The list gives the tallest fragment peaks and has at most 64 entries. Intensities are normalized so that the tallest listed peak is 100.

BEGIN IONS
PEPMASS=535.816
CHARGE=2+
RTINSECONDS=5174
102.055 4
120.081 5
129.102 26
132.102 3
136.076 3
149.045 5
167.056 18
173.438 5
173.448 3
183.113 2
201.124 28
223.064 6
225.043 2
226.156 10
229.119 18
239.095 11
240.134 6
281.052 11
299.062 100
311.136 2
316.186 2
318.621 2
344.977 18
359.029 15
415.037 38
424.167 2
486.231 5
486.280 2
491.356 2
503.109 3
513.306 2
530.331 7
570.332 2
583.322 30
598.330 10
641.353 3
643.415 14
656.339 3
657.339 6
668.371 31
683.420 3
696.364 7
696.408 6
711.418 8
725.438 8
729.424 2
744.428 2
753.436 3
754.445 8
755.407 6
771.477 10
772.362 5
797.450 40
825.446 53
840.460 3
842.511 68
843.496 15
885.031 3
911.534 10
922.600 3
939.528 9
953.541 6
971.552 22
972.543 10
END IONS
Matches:
1) VEAQLRELI: very high, 99%
PTMs: none | Molecular formula: C47H83N13O15 | Explained intensity: 27% | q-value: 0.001 | Protein match: Probable ATP-dependent RNA helicase DHX40 (DHX40, Q8IX18) | Residues: 589-597
Peak annotations: immonium E 102.055, y1 132.102, a2 201.124, b2 229.119, y8^2 486.280, y4-17 513.306, y4 530.331, y5 643.415, y6-17 754.445, y6 771.477, y7 842.511, a8 911.534, b8 939.528, y8-18 953.541, y8 971.552

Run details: Organism of origin: Homo sapiens. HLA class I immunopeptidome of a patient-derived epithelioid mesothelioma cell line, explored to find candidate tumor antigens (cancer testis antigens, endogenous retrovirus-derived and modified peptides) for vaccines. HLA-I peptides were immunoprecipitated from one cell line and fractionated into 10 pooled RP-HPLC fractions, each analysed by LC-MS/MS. The workflow contained no protease digestion step. MS instrument: Orbitrap Fusion.